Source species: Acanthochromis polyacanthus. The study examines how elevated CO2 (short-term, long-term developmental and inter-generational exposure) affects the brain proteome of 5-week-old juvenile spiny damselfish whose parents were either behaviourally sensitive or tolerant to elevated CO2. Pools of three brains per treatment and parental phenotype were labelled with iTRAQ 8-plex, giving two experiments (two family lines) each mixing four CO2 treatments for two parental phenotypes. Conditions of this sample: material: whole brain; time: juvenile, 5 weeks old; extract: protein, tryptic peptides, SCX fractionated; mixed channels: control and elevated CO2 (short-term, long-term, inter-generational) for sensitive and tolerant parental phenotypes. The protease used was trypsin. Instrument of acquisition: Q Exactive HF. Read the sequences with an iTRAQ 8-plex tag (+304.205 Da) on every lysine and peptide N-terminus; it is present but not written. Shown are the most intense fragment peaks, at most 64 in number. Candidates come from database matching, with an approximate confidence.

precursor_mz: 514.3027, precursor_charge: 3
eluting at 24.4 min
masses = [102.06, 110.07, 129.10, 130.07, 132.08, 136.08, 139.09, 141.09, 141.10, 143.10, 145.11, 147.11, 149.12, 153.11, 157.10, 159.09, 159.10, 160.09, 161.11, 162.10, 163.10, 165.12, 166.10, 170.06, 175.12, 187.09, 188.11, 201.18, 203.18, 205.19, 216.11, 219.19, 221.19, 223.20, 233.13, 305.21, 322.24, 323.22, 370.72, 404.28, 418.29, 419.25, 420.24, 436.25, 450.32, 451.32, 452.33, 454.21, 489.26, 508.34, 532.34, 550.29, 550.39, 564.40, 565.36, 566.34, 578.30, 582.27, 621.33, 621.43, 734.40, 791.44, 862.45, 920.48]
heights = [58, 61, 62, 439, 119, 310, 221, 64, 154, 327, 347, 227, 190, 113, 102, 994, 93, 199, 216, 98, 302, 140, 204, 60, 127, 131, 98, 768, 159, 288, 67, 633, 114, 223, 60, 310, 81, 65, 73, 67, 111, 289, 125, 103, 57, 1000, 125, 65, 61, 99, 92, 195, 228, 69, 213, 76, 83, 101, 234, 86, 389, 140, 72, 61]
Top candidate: NLSDWAVK (99%)
Modifications: only the fixed ones
Chemical formula: C56[13C]14H113N17[15N]2O19
Theoretical neutral mass: 1539.8871 Da
Precursor mass error: -0.5 ppm
Share of listed intensity explained: 28%
Cleavages seen: 6 of 7
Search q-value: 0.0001
Species: Acanthochromis polyacanthus
Measured neutral mass: 1539.886 Da
Fragment assignments: Imm-W (159.09) | whole tag (305.21) | b1 (419.25) | y1 (451.32) | b2 (532.34) | y2 (550.39) | y3 (621.43) | b4 (734.40) | b5 (920.48)